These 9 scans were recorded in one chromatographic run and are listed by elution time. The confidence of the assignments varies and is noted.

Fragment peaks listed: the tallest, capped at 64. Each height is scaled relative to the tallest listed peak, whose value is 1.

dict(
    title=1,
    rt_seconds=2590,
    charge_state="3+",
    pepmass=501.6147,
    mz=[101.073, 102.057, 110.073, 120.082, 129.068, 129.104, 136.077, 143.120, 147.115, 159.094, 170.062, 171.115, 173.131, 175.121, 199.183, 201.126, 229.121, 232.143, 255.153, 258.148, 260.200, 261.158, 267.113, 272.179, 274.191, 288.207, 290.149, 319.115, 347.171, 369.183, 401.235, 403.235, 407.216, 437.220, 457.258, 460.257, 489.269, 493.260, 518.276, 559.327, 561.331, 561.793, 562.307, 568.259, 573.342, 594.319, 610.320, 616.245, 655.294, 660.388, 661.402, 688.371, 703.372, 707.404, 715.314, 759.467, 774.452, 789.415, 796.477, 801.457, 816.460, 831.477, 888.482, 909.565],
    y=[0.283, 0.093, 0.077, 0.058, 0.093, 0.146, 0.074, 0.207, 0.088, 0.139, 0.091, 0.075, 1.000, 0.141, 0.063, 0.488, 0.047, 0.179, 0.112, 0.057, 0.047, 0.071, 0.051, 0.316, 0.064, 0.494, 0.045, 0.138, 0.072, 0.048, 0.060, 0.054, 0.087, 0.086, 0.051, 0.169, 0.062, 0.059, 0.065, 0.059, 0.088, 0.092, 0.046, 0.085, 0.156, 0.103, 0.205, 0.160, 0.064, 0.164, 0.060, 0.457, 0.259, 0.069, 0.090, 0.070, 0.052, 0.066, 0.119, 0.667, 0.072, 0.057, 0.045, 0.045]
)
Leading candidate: IGIPSNN(deam)VLHANPR
How sure: 45%
Next best: IGIPSN(deam)NVLHANPR (confidence 45%)
Neutral mass: 1501.822 Da
Interpreted peaks under the best match:
y1	175.121
y4	457.258
y5	594.319
y6	707.404
y9^2	518.276
y10^2	561.793
y11^2	610.320
y11^3	407.216
b2	171.115
a2	143.120
imm H	110.073

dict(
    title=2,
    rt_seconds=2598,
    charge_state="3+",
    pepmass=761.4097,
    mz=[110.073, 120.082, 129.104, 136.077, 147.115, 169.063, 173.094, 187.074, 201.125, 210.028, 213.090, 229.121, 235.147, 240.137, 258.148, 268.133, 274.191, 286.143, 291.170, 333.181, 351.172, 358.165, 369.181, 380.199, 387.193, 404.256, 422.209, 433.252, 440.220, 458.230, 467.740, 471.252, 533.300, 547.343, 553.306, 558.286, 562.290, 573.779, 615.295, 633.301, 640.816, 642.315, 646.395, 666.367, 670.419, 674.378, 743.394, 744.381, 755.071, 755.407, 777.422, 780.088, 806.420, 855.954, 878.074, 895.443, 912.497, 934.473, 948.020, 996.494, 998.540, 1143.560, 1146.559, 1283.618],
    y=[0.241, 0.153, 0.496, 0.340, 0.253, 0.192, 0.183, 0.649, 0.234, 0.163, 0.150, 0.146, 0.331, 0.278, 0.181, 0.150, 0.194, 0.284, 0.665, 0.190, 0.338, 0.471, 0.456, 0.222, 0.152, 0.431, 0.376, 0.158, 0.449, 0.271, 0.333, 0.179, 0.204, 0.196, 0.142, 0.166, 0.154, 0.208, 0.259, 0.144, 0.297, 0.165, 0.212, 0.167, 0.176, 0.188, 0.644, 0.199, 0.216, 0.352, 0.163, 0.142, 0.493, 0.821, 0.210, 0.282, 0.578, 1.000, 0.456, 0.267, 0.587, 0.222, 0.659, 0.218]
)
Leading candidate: EGVTAIVSIKHPDPQFEGQTK at M+1
How sure: 99%
Next best: none
Molecular formula: C101H161N27O33 | Calculated mass: 2280.1750 Da | Cleavages seen: 11 of 20 | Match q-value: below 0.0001 | Neutral mass: 2281.207 Da (M+1 peak)
Interpreted peaks:
y1	147.115
y5	562.290
y8	934.473
y8^2	467.740
y10	1146.559
y10^2	573.779
y11	1283.618
y11^2	642.315
y14^2	806.420
y15^2	855.954
y16^2	912.497
y17^2	948.020
y18^2	998.540
b2	187.074
b3	286.143
b4	387.193
b5	458.230
b13^2	674.378
y1-H2O	129.104
y11-H2O^2	633.301
b2-H2O	169.063
b3-H2O	268.133
b4-H2O	369.181
b5-H2O	440.220
b6-H2O	553.306
a3	258.148
precursor-H2O^3	755.071
precursor-NH3^3	755.407
internal TA	173.094
internal VT	201.125
internal PD	213.090
imm H	110.073
imm F	120.082

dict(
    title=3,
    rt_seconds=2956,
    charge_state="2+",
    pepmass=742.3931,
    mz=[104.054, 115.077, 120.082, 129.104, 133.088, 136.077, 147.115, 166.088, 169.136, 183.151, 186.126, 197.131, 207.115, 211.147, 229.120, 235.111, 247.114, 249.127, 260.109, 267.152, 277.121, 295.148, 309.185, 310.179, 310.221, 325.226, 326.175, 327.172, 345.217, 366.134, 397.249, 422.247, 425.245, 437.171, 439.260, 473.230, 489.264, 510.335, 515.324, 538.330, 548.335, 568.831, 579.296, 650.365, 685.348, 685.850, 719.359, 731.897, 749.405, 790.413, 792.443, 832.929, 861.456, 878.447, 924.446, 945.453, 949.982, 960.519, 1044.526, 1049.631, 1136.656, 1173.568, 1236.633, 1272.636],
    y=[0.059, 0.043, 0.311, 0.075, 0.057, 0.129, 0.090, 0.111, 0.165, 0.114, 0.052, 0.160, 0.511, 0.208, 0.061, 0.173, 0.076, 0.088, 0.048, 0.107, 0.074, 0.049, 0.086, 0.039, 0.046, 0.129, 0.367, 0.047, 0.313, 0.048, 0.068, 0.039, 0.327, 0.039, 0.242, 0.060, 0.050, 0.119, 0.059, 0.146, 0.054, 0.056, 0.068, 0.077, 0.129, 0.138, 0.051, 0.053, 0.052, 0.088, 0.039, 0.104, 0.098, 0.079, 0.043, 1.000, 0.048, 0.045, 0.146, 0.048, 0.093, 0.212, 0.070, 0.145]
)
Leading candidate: IPVEVPETEWAGR at M+1
How sure: 99%
Next best: none
Molecular formula: C67H103N17O21 | Calculated mass: 1481.7514 Da | Cleavages seen: 7 of 12 | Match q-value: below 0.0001 | Taxon: Leuconostoc gelidum | Neutral mass: 1482.772 Da (M+1 peak)
Interpreted peaks:
y4	489.264
y6	719.359
y8	945.453
y8^2	473.230
y9	1044.526
y10	1173.568
y11	1272.636
y12^2	685.348
b2	211.147
b4	439.260
b5	538.330
a2	183.151
a5	510.335
internal PVE	326.175
internal PVEV	425.245
y12^2+i	685.850

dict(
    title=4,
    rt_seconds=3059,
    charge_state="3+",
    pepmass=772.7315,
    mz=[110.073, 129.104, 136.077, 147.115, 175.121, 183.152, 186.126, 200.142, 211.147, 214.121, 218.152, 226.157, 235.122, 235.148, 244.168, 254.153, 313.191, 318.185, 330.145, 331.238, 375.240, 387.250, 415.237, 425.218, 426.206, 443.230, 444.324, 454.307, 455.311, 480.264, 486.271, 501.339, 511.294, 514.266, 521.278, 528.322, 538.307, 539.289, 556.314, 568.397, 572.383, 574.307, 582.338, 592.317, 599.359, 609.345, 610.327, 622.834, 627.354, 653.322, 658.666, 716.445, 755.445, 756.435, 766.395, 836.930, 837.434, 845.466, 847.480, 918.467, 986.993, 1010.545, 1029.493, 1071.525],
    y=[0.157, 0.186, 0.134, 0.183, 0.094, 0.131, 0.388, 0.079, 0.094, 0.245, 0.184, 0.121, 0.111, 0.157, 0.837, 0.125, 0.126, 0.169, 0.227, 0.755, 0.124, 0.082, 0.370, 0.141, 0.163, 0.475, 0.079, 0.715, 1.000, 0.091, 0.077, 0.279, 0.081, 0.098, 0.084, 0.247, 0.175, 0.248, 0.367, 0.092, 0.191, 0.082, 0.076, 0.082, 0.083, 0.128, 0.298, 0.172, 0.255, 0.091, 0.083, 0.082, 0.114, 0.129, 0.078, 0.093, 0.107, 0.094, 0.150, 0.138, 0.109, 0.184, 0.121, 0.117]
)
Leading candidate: GTLAHYGIEEPHYMLLDTVR at M+1
How sure: 90%
Next best: none
Molecular formula: C104H159N27O31S | Calculated mass: 2314.1416 Da | Cleavages seen: 10 of 19 | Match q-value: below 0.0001 | Neutral mass: 2315.173 Da (M+1 peak)
Interpreted peaks:
y1	175.121
y3	375.240
y6	716.445
y7	847.480
y8	1010.545
y9^2	574.307
y10^2	622.834
y14^2	836.930
y15^2	918.467
y16^2	986.993
b5	480.264
b10	1071.525
b12^2	653.322
y7-H2O^2	415.237
b3-H2O	254.153
a3	244.168
precursor-H2O^3	766.395
imm H	110.073
imm Y	136.077
y14^2+i	837.434

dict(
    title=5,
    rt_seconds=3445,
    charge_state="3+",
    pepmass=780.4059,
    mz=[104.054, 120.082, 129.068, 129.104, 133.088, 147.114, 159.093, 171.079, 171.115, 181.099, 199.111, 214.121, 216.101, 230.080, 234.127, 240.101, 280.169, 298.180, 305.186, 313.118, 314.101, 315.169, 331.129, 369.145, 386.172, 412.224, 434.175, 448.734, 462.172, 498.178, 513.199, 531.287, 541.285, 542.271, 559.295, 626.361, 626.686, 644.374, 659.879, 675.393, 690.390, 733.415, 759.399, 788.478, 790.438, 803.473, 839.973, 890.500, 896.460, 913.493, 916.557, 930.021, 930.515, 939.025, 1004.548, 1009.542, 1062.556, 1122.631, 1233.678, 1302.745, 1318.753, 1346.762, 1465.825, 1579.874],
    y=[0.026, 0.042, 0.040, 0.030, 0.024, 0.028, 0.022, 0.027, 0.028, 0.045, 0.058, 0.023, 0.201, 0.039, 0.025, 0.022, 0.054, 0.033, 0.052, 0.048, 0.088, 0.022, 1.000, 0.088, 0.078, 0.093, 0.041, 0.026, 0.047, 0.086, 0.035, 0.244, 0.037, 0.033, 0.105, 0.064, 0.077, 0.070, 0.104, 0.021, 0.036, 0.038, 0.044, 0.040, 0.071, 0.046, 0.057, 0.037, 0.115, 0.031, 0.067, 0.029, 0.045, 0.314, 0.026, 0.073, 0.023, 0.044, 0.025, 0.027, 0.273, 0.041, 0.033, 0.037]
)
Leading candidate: TNDMPTVNFPVIIHDIPEGTK at M+1
How sure: 99%
Next best: none
Molecular formula: C104H164N26O33S | Calculated mass: 2337.1675 Da | Cleavages seen: 16 of 20 | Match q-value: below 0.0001 | Taxon: Leuconostoc gelidum | Neutral mass: 2338.196 Da (M+1 peak)
Interpreted peaks:
y1	147.114
y3	305.186
y5	531.287
y6	644.374
y7	759.399
y8	896.460
y8^2	448.734
y9	1009.542
y10	1122.631
y12	1318.753
y12^2	659.879
y13	1465.825
y13^2	733.415
y14	1579.874
y14^2	790.438
y15^2	839.973
y16^2	890.500
y17^2	939.025
y18^2	1004.548
b2	216.101
b3	331.129
b4	462.172
y1-H2O	129.104
y6-H2O	626.361
y17-H2O^2	930.021
y17-NH3^2	930.515
b3-H2O	313.118
b3-NH3	314.101
a4	434.175
internal PT-CO	171.115
internal PT-H2O	181.099
internal PT	199.111
internal VN	214.121
internal ND	230.080
internal PTV-H2O	280.169
internal PTV	298.180
internal TVN	315.169
internal PTVN	412.224
internal PTVNF	559.295
internal PVIIHD	675.393
imm M	104.054
imm F	120.082

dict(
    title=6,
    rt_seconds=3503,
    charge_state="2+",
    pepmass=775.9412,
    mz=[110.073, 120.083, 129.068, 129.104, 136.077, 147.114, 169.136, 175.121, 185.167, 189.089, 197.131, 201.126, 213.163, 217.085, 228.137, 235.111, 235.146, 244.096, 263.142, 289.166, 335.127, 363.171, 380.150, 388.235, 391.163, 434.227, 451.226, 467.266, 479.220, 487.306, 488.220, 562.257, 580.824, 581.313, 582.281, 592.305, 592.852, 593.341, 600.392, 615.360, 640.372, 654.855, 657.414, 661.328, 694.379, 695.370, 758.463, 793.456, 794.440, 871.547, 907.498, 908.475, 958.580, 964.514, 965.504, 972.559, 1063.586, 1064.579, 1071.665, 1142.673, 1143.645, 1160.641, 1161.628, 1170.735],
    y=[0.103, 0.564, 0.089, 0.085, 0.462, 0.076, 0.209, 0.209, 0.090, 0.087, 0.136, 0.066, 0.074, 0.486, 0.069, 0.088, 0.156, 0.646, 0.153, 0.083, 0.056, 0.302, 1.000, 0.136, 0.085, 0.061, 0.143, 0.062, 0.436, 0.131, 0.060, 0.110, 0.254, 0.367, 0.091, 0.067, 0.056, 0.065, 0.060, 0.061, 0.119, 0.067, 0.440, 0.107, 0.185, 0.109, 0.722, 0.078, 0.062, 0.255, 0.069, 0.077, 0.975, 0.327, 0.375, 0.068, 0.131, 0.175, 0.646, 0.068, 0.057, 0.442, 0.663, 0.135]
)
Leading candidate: SEYVISITGLVVNR at M+1
How sure: 99%
Next best: none
Molecular formula: C69H116N18O22 | Calculated mass: 1548.8512 Da | Cleavages seen: 12 of 13 | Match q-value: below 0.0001 | Neutral mass: 1549.868 Da (M+1 peak)
Interpreted peaks:
y1	175.121
y2	289.166
y3	388.235
y4	487.306
y5	600.392
y6	657.414
y7	758.463
y8	871.547
y9	958.580
y10	1071.665
y11	1170.735
b2	217.085
b3	380.150
b4	479.220
b5	592.305
b10	1063.586
b6-H2O	661.328
a2	189.089
a4	451.226
internal VI-CO	185.167
internal IS	201.126
internal VI	213.163
internal YV-CO	235.146
internal YV	263.142
imm Y	136.077

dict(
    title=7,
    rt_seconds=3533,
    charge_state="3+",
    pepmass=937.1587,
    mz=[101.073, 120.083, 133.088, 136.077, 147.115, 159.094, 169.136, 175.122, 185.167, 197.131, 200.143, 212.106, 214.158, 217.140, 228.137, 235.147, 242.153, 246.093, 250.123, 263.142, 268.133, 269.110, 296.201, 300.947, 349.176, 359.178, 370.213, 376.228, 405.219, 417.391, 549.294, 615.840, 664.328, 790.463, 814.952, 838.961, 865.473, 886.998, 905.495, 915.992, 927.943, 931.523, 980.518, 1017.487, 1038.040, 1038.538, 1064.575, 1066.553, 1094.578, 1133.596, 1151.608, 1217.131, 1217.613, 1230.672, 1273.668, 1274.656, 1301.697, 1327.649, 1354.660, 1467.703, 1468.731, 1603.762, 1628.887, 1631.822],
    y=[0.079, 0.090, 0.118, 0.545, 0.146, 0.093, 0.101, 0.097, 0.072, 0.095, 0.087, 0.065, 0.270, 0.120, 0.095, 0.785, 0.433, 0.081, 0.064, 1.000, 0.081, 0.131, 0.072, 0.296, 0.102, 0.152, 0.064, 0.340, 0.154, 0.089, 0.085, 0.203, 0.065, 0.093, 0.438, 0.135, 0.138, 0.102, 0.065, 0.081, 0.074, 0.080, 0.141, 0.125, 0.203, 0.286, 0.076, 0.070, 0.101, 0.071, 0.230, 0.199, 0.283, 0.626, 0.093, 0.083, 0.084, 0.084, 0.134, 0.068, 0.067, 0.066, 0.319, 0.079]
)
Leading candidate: YVIMNLDETTPSTLPDLDKLSLSDK at M+1
How sure: 99%
Next best: none
Molecular formula: C123H202N28O44S | Calculated mass: 2807.4150 Da | Cleavages seen: 15 of 24 | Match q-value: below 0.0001 | Taxon: Leuconostoc gelidum | Neutral mass: 2808.454 Da (M+1 peak)
Interpreted peaks:
y1	147.115
y3	349.176
y5	549.294
y7	790.463
y8	905.495
y11	1230.672
y11^2	615.840
y15	1628.887
y15^2	814.952
y16^2	865.473
y17^2	915.992
y18^2	980.518
y19^2	1038.040
y20^2	1094.578
y21^2	1151.608
y22^2	1217.131
y23^2	1273.668
b2	263.142
b3	376.228
a2	235.147
internal NL-CO	200.143
internal NL	228.137
internal MN	246.093
internal IMN	359.178
imm Y	136.077
y19^2+i	1038.538

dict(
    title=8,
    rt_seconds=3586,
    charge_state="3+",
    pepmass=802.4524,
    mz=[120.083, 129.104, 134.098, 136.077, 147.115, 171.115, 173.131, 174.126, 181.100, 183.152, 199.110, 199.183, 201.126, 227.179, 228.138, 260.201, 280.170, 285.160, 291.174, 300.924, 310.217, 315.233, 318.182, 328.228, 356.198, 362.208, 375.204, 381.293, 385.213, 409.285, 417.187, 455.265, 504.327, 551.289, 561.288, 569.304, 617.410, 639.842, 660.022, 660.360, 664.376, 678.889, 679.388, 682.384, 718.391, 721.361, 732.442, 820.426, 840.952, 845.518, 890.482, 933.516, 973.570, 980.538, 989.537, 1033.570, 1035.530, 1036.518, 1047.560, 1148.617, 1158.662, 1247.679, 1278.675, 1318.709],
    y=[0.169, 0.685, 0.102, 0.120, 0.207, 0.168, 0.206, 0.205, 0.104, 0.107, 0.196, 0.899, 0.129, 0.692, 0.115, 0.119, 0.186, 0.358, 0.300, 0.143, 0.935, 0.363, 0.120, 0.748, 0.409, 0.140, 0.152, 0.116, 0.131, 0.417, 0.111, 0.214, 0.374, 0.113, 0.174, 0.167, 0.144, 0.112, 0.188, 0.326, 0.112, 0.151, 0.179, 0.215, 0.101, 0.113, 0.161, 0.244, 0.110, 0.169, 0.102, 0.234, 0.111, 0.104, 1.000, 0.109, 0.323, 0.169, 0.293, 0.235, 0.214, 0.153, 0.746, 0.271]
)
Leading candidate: KSGIGYDVINPTGQQLDLPFLK at M+2
How sure: 99%
Next best: none
Molecular formula: C110H175N27O33 | Calculated mass: 2402.2846 Da | Cleavages seen: 11 of 21 | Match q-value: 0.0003 | Neutral mass: 2404.335 Da (M+2 peak)
Interpreted peaks:
y1	147.115
y2	260.201
y4	504.327
y5	617.410
y6	732.442
y7	845.518
y10	1158.662
y12^2	678.889
b7	721.361
b8	820.426
b9	933.516
b10	1047.560
y1-H2O	129.104
b2-NH3	199.110
imm F	120.083
imm Y	136.077
y12^2+i	679.388

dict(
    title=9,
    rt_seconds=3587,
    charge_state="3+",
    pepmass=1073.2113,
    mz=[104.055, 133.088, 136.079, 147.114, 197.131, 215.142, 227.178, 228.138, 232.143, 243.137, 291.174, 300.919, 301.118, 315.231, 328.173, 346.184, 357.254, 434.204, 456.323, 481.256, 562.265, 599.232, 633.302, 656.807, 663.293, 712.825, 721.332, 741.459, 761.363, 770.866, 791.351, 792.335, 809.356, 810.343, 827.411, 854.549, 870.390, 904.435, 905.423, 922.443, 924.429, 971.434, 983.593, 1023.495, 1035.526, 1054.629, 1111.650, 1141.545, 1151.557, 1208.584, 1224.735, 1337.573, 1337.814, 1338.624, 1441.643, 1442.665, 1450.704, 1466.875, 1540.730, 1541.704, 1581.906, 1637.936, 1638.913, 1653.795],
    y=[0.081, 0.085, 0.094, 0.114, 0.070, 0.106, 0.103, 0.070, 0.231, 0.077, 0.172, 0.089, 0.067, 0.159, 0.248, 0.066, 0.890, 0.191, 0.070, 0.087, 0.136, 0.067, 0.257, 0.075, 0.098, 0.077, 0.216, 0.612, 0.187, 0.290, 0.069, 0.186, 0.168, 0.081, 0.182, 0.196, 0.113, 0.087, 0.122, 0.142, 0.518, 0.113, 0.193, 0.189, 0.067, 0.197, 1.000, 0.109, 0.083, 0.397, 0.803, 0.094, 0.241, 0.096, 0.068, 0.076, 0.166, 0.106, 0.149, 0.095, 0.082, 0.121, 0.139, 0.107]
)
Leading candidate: HGDTGMGTLTGLNGEVIILEGQVYQAQSDGR at M+1
How sure: 99%
Next best: none
Molecular formula: C135H218N40O49S | Calculated mass: 3215.5517 Da | Cleavages seen: 18 of 30 | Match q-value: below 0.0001 | Taxon: Leuconostoc gelidum | Neutral mass: 3216.612 Da (M+1 peak)
Interpreted peaks:
y2	232.143
y4	434.204
y5	562.265
y6	633.302
y7	761.363
y8	924.429
y9	1023.495
y10	1151.557
y11	1208.584
y13	1450.704
b6	599.232
b9	870.390
b10	971.434
b12	1141.545
b14^2	656.807
b15	1441.643
b15^2	721.332
b16	1540.730
b16^2	770.866
b17^2	827.411
b15-NH3^2	712.825
internal NGE	301.118
imm M	104.055
imm Y	136.079

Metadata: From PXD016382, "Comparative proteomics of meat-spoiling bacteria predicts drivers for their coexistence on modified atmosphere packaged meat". The proteins were cleaved with trypsin. Instrument: Q Exactive HF-X (fragmentation by HCD).